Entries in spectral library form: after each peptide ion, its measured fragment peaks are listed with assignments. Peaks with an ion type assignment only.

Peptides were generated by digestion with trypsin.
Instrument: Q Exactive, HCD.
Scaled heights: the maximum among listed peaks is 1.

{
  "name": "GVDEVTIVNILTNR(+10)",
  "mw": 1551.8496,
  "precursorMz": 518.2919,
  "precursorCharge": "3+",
  "peakList": [[129.103, 1.000, "a2+"], [157.098, 0.299, "b2+"], [185.128, 0.262, "y1+"], [344.146, 0.057, "VDE internal"], [400.219, 0.324, "y3+"], [513.302, 0.458, "y4+"], [626.385, 0.159, "y5+"], [740.426, 0.383, "y6+"], [839.498, 0.088, "y7+"]]
}
Conf.: 0.99

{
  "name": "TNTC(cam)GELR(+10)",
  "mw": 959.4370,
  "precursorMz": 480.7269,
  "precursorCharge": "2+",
  "peakList": [[102.056, 0.375, "imm(E)"], [133.044, 0.114, "imm(C(cam))"], [185.128, 1.000, "y1+"], [188.105, 0.074, "a2+"], [198.087, 0.064, "b2-H2O+"], [199.073, 0.108, "b2-NH3+"], [216.099, 0.554, "b2+"], [298.211, 0.508, "y2+"], [299.137, 0.065, "b3-H2O+"], [484.277, 0.532, "y4+"], [644.306, 0.447, "y5+"], [745.355, 0.684, "y6+"]]
}
Conf.: 0.99

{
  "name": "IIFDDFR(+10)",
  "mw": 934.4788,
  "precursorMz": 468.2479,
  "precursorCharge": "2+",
  "peakList": [[120.081, 0.669, "imm(F)"], [167.117, 0.020, "y1-H2O+"], [185.128, 0.231, "y1+"], [199.181, 0.790, "a2+"], [227.175, 0.148, "b2+"], [235.108, 0.088, "FD-CO internal"], [263.103, 0.032, "FD internal"], [332.196, 1.000, "y2+"], [378.128, 0.082, "FDD internal"], [447.225, 0.188, "y3+"], [562.249, 0.066, "y4+"], [691.299, 0.021, "y5-H2O+"], [709.320, 0.646, "y5+"], [822.401, 0.132, "y6+"]]
}
Conf.: 0.99